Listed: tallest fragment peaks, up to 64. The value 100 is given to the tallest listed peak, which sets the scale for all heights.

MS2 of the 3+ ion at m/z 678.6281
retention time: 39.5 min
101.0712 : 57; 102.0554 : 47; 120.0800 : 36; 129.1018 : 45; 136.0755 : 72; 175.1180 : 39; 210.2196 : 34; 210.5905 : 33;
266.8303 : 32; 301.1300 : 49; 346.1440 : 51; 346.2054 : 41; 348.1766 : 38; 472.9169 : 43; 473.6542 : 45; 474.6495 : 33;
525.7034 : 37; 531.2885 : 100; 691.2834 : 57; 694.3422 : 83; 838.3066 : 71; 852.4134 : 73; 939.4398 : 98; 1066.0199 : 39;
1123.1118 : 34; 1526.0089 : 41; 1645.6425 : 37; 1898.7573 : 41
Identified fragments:
m/z 531.2885: y5
m/z 939.4398: y9
m/z 694.3422: y6
m/z 852.4134: y8
m/z 136.0755: Imm-Y
m/z 838.3066: b6
m/z 101.0712: Imm-Q
m/z 691.2834: b5
m/z 346.1440: b5^2
m/z 301.1300: b2
m/z 102.0554: Imm-E
m/z 129.1018: y1-H2O
m/z 346.2054: y3
m/z 120.0800: Imm-F
ID: YHQDFM[Oxidation]QESSAYGQAQK
Conf.: 99%
Chemical formula: C87H124N24O31S
Theoretical neutral mass: 2032.8585 Da
Matched intensity: 63%
Bond coverage: 8 of 16
Measured neutral mass: 2032.862 Da

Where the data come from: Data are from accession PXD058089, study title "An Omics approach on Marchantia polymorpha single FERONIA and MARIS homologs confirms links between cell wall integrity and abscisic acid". The biological material was derived from Marchantia polymorpha. Experimental condition: run type: fraction series; material: thallus with rhizoids; pooled conditions: Tak-1, Tak-2, Mpfer-1, Mpmri-1; extract: strong cation exchange fractionation; fraction: SCX fraction 8. Proteolysis: trypsin. For these measurements the instrument was Q Exactive Plus and fragmentation was done by HCD.